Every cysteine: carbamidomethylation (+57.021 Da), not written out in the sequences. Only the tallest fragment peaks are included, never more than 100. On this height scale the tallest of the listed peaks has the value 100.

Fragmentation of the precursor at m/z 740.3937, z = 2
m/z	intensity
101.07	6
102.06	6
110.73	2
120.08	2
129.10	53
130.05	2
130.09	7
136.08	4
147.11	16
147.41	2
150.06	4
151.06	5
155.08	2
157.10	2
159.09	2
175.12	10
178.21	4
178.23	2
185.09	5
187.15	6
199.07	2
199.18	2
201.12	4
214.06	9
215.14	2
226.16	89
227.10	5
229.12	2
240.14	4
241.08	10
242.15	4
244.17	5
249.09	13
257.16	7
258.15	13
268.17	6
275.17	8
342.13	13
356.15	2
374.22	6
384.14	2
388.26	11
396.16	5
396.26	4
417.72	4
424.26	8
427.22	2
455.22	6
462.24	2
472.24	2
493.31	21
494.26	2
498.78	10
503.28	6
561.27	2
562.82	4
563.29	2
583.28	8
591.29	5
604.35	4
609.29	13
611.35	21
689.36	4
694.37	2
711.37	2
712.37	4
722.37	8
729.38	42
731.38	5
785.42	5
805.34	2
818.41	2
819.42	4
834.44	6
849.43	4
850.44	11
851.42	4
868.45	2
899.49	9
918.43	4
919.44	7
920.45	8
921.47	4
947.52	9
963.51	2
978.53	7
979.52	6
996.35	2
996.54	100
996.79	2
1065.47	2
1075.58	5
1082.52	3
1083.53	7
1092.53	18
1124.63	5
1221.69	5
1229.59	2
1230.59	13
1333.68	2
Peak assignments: y1 147.11, y2 275.17, y3 388.26, y4 503.28, y6 729.38, y8 899.49, y9 996.54, y9^2 498.78, y10 1124.63, y10^2 562.82, y11 1221.69, y11^2 611.35, b1 130.05, b3 356.15, b10 1092.53, b12 1333.68, y1-18 129.10, y1-17 130.09, y2-18 257.16, y2-17 258.15, y6-18 711.37, y9-18 978.53, y9-17 979.52, b2-18 241.08, b5-18 563.29, a1 102.06, internal PGL 268.17, internal PED 342.13, internal KPGL 396.26, internal LPED 455.22, internal PKPGL 493.31, internal PGLPE 494.26, internal PEDLQ 583.28, internal PGLPED 609.29, Q immonium 101.07
Suggested sequence: [+42.0106]-SEPKPGLPEDLQK
Match confidence: fairly high
Monoisotopic mass: 1478.7617 Da | Mass error: +7.5 ppm | Matched intensity: 55% | Bonds covered: 10 of 12 | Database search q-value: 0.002 | Measured neutral mass: 1478.773 Da

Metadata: Sample conditions: run type: standard; material: synthetic tryptic peptide pool. Tandem mass spectra were obtained on Orbitrap Fusion ETD by means of HCD fragmentation. Sample: chemically synthesised peptides.